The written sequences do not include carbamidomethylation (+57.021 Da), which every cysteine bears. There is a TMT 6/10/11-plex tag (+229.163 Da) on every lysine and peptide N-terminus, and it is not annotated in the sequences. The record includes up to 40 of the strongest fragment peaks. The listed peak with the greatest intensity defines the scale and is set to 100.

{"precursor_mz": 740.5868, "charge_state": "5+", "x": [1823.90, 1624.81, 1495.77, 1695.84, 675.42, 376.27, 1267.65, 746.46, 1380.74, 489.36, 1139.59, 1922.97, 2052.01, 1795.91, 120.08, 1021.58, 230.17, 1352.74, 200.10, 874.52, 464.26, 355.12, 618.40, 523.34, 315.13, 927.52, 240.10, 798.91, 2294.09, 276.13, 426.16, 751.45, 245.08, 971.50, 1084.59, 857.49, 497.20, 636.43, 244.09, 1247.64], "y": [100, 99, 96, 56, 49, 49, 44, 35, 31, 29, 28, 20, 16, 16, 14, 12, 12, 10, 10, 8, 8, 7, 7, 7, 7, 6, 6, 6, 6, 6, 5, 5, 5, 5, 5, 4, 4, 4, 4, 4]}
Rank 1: LQANRDPDAGIDEAQVEQDAQALFQAGELK, probability 99%
Chemical formula: C153[13C]8H258N42[15N]2O55; Theoretical neutral mass: 3697.8953 Da; Precursor mass error: +0.6 ppm; From protein: Annexin A5 (ANXA5, P08758); Protein positions: 157-186; Neutral mass: 3697.898 Da
Peak assignments:
y1	376.27
y2	489.36
y3	618.40
y4	675.42
y5	746.46
y6	874.52
y7	1021.58
b6	927.52
b6²⁺	464.26
b8	1139.59
b10	1267.65
b11	1380.74
b12	1495.77
b13	1624.81
b14	1695.84
b15	1823.90
b16	1922.97
b17	2052.01
y6-NH3	857.49
a11	1352.74
a15	1795.91
internal-QA	200.10
internal-QD	244.09
internal-DE	245.08
internal-FQ	276.13
internal-QDA	315.13
imm. F	120.08
cleaved tag	230.17

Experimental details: The sample derives from Homo sapiens. Sample conditions: strain: hiPSC-derived retinal pigment epithelium (from IMR-90 fibroblast iPSCs); material: cells. The digesting enzyme was trypsin. MS/MS acquired on Q Exactive. Fragment peaks have been charge-reduced to 1+ wherever their charge could be determined.